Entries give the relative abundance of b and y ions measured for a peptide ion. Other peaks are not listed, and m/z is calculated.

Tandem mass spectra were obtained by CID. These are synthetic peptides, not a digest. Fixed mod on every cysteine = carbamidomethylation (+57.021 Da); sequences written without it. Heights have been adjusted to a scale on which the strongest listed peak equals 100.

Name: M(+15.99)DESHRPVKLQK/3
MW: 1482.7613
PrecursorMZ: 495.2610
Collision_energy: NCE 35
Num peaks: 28
147.113 3 y1
263.070 21 b2
275.171 2 y2
308.213 2 y5^2
308.605 2 b5^2
356.739 12 y6^2
386.656 51 b6^2
388.255 9 y3
392.112 13 b3
434.790 24 y7^2
479.144 15 b4
503.319 14 y8^2
516.350 5 y4
546.835 82 y9^2
548.764 3 b9^2
605.306 20 b10^2
611.357 48 y10^2
615.419 13 y5
616.203 17 b5
669.335 100 b11^2
712.472 25 y6
772.304 8 b6
868.573 1 y7
869.357 1 b7
968.425 1 b8
1005.632 1 y8
1096.520 1 b9
1209.604 1 b10

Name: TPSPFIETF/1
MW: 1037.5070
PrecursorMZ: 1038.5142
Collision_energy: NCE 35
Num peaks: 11
383.193 2 b4
396.177 3 y3
509.261 1 y4
530.261 12 b5
643.345 44 b6
656.329 2 y5
753.382 100 y6
772.388 71 b7
840.414 29 y7
873.435 61 b8
937.467 7 y8

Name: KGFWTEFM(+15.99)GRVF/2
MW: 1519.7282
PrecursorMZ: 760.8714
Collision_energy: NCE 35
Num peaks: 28
265.155 2 y2
333.192 8 b3
375.184 1 b6^2
421.256 4 y3
451.215 1 y7^2
478.277 28 y4
519.271 31 b4
522.236 3 b8^2
550.747 2 b9^2
594.779 3 y9^2
620.319 26 b5
625.313 20 y5
628.798 100 b10^2
668.313 9 y10^2
678.332 86 b11^2
696.824 5 y11^2
749.362 24 b6
772.381 40 y6
896.430 15 b7
901.424 40 y7
1002.471 79 y8
1043.466 10 b8
1100.487 3 b9
1188.551 38 y9
1256.588 1 b10
1335.619 14 y10
1355.656 1 b11
1392.641 50 y11

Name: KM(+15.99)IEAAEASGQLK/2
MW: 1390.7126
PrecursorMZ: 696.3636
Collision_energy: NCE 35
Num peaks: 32
260.197 8 y2
276.138 11 b2
366.698 1 y7^2
388.255 3 y3
389.222 7 b3
395.194 1 b7^2
402.217 1 y8^2
430.713 2 b8^2
445.277 16 y4
474.229 2 b9^2
502.256 2 y10^2
518.264 11 b4
532.309 31 y5
558.798 2 y11^2
566.769 2 b11^2
589.301 10 b5
603.346 52 y6
623.311 10 b12^2
632.316 23 y12^2
660.339 15 b6
732.389 49 y7
789.381 18 b7
803.426 67 y8
860.418 14 b8
874.463 93 y9
947.450 8 b9
1003.505 86 y10
1004.472 32 b10
1116.589 100 y11
1132.530 16 b11
1245.614 16 b12
1263.625 68 y12

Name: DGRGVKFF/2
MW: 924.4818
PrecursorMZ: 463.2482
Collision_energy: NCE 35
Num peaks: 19
166.086 6 y1
173.056 1 b2
243.127 1 b5^2
299.173 1 y5^2
307.174 2 b6^2
313.155 27 y2
329.157 2 b3
377.224 1 y6^2
380.709 100 b7^2
386.178 1 b4
405.735 62 y7^2
441.250 5 y3
485.247 11 b5
540.318 1 y4
597.340 2 y5
613.342 57 b6
753.441 1 y6
760.410 5 b7
810.462 1 y7

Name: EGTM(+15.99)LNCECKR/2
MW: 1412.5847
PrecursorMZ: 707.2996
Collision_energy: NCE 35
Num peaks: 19
288.119 1 b3
303.214 4 y2
435.154 1 b4
463.245 24 y3
548.238 7 b5
563.744 27 y8^2
592.287 20 y4
614.268 27 y9^2
642.778 100 y10^2
662.281 33 b6
752.318 35 y5
822.312 4 b7
866.361 65 y6
951.355 3 b8
979.445 36 y7
1111.385 4 b9
1126.480 5 y8
1239.480 16 b10
1284.549 2 y10

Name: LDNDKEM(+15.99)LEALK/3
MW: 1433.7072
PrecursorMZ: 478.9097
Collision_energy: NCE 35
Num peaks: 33
147.113 1 y1
166.121 1 y3^2
229.118 10 b2
230.642 1 y4^2
260.197 1 y2
287.184 1 y5^2
293.645 1 b5^2
331.234 3 y3
343.161 1 b3
358.167 1 b6^2
360.702 1 y6^2
425.223 1 y7^2
431.684 2 b7^2
458.188 3 b4
460.277 3 y4
488.226 1 b8^2
489.270 3 y8^2
546.784 8 y9^2
552.747 1 b9^2
573.361 5 y5
586.283 1 b5
588.266 3 b10^2
603.805 100 y10^2
644.808 1 b11^2
661.319 74 y11^2
715.326 1 b6
720.396 1 y6
849.439 1 y7
862.361 1 b7
975.445 1 b8
977.534 1 y8
1104.488 1 b9
1175.525 1 b10

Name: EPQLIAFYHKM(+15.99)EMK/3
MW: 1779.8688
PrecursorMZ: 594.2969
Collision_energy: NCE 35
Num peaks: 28
204.102 1 y3^2
227.103 1 b2
278.153 7 y2
341.667 1 y5^2
355.161 1 b3
407.196 1 y3
410.196 2 y6^2
468.245 1 b4
491.728 8 y7^2
550.282 1 b9^2
554.231 1 y4
565.262 17 y8^2
581.329 1 b5
600.781 100 y9^2
614.330 1 b10^2
652.366 1 b6
657.323 50 y10^2
682.326 3 y5
713.865 21 y11^2
752.369 2 b12^2
777.894 9 y12^2
799.435 1 b7
817.889 1 b13^2
819.385 1 y6
826.420 1 y13^2
962.498 1 b8
982.448 1 y7
1200.554 1 y9

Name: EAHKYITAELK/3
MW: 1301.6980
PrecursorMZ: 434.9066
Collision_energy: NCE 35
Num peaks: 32
130.602 3 y2^2
147.113 6 y1
169.577 1 b3^2
195.123 1 y3^2
201.087 2 b2
230.642 1 y4^2
233.624 1 b4^2
260.197 100 y2
281.166 5 y5^2
315.156 1 b5^2
337.708 3 y6^2
338.146 3 b3
371.698 9 b6^2
389.239 2 y3
419.239 3 y7^2
422.222 2 b7^2
457.740 2 b8^2
460.277 15 y4
466.241 1 b4
483.287 8 y8^2
522.261 33 b9^2
551.816 9 y9^2
561.324 42 y5
578.803 9 b10^2
587.335 2 y10^2
629.304 1 b5
674.408 3 y6
742.388 1 b6
837.472 2 y7
843.436 1 b7
914.473 1 b8
1043.516 1 b9

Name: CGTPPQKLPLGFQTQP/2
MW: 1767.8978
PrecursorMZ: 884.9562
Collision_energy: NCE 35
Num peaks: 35
319.107 1 b3
345.177 1 y3
416.160 1 b4
441.729 1 b8^2
473.235 2 y4
490.255 1 b9^2
513.213 1 b5
575.308 1 b11^2
620.304 1 y5
641.271 4 b6
648.842 1 b12^2
677.325 1 y6
677.380 1 y12^2
712.871 4 b13^2
725.906 20 y13^2
763.395 8 b14^2
769.366 7 b7
776.430 4 y14^2
790.409 2 y7
804.941 3 y15^2
827.424 100 b15^2
882.450 1 b8
887.462 1 y8
979.503 2 b9
1000.546 3 y9
1092.587 9 b10
1128.641 2 y10
1149.609 4 b11
1256.700 1 y11
1296.677 8 b12
1353.753 1 y12
1424.735 5 b13
1450.805 2 y13
1525.783 5 b14
1551.853 1 y14